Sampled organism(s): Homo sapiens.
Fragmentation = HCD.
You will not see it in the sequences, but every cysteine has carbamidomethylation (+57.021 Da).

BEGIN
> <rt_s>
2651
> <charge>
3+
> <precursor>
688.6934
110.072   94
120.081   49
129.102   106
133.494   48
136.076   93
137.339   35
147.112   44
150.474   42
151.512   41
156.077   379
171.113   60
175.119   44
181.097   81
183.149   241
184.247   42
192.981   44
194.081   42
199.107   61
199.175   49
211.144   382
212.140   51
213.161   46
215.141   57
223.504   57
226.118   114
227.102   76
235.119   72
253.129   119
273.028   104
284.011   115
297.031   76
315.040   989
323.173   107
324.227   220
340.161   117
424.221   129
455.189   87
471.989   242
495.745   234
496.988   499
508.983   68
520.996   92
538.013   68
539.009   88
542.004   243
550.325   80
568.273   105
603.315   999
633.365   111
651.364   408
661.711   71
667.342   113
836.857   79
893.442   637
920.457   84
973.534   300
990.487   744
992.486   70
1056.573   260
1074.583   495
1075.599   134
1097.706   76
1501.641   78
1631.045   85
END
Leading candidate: IPIPETPPQTPPQ[Deamidated]VLDSPH (secure)
Modified residues: deamidation on Q13; Formula: C94H146N22O30; Theoretical neutral mass: 2063.0575 Da; Matched intensity: 53%; Bonds covered: 13 of 18; Source protein: Connector enhancer of kinase suppressor of ras 1 (CNKSR1, Q969H4); Position in protein: 284-302; Taxon: Homo sapiens
Fragment matches: 156.077 is y1+ | 253.129 is y2+ | 340.161 is y3+ | 455.189 is y4+ | 568.273 is y5+ | 667.342 is y6+ | 893.442 is y8+ | 990.487 is y9+ | 495.745 is y9++ | 211.144 is b2+ | 324.227 is b3+ | 550.325 is b5+ | 651.364 is b6+ | 973.534 is b9+ | 1074.583 is b10+ | 235.119 is y2-H2O+ | 633.365 is b6-H2O+ | 1056.573 is b10-H2O+ | 183.149 is a2+ | 171.113 is int(TP-CO) | 181.097 is int(TP-H2O) | 199.107 is int(TP) | 213.161 is int(VL) | 226.118 is int(PQ) | 227.102 is int(PE) | 323.173 is int(PPQ) | 424.221 is int(TPPQ) | 110.072 is Imm-H